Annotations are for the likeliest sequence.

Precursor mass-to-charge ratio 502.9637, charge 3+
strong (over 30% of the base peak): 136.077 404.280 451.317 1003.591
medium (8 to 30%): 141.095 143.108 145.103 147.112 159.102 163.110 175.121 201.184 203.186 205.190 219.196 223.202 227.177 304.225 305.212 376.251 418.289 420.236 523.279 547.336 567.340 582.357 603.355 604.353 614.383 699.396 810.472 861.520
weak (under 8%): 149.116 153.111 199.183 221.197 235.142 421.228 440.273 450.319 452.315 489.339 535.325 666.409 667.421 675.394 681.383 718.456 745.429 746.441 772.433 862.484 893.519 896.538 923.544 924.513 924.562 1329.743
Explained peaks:
451.317  y1+ +K(+304.21)
614.383  y2+ +Y
376.251  b1+ +(+304.21)-A
489.339  b2+ +L
604.353  b3+ +D
675.394  b4+ +A
746.441  b5+ +A
893.519  b6+ +F
136.077  imm Y
305.212  cleaved tag
Sequence: (+304.21)-ALDAAFYK(+304.21)
Certainty: very high, 99%
Not ruled out: -
Bonds covered: 7 of 7; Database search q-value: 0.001; From protein: RNA-binding protein RO60 (RO60, P10155); Protein's organism: Homo sapiens; Measured neutral mass: 1505.869 Da; Order not fixed by the main ion series: none

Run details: The sample under study is from Homo sapiens. Recorded for this sample: strain: Calu-3; material: cells. Enzyme used for proteolysis: trypsin. Acquisition was done on TripleTOF 5600.